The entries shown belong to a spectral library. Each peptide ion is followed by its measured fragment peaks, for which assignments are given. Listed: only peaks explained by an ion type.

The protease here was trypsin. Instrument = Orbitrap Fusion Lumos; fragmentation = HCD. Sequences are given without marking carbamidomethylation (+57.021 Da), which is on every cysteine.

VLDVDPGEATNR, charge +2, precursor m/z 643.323
175.120   9% <y1> / 185.165   50% <a2> / 213.160   27% <b2> / 328.188   46% <b3> / 330.131   8% <int. DVD>
372.687   11% <y7^2> / 443.215   10% <int. LDVD> / 461.249   7% <y4> / 542.284   8% <b5> / 744.365   100% <y7>
859.391   25% <y8> / 958.461   8% <y9> / 1073.491   26% <y10>
Reliability: 99%